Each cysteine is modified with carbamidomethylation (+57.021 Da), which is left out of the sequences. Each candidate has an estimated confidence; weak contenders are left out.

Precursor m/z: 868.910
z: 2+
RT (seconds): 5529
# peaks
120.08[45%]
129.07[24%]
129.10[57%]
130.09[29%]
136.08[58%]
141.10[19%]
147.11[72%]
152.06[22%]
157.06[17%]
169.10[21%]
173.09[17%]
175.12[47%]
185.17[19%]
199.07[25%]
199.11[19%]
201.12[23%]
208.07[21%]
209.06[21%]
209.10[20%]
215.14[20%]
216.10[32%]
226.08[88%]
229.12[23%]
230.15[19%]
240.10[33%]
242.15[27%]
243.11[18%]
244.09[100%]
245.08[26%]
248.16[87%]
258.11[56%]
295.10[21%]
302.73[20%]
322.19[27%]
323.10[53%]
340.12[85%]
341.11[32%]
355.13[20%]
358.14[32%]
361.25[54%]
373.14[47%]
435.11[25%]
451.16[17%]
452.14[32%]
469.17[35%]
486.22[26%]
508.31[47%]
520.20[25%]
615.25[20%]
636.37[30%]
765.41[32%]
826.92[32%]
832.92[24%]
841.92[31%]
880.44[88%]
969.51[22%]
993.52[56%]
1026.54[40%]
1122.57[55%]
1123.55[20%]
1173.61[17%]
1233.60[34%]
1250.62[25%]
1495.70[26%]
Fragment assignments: 147.11 [y1 +K], 248.16 [y2 +T], 361.25 [y3 +L], 508.31 [y4 +F], 636.37 [y5 +Q], 765.41 [y6 +E], 880.44 [y7 +D], 993.52 [y8 +I], 1122.57 [y9 +E], 1250.62 [y10 +Q], 244.09 [b2 +EN], 358.14 [b3 +N], 129.10 [y1-H2O], 130.09 [y1-NH3], 230.15 [y2-H2O], 1233.60 [y10-NH3], 226.08 [b2-H2O], 340.12 [b3-H2O], 341.11 [b3-NH3], 469.17 [b4-H2O], 216.10 [a2], 201.12 [ID-CO internal], 215.14 [LT internal], 229.12 [ID internal], 240.10 [EQ-H2O internal], 245.08 [DE internal], 258.11 [EQ internal], 355.13 [DEQ-H2O internal], 373.14 [DEQ internal], 486.22 [QEID internal], 520.20 [DEQF internal], 120.08 [immonium F]
Sequences that fit: {"ENNEQEIDEQFLTK": "90%"}
PTMs: none
Molecular formula: C73H113N19O30
Calculated mass: 1735.7901 Da
Intensity explained: 64%
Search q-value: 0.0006
Species: Caenorhabditis elegans
Observed mass: 1735.805 Da
Order not fixed by the main ion series: E1-N2

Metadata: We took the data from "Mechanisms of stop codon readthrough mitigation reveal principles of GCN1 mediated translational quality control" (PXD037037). The study's record names Caenorhabditis elegans and Homo sapiens. Protease: trypsin. Instrument used: Q Exactive HF. Fragmentation used: HCD.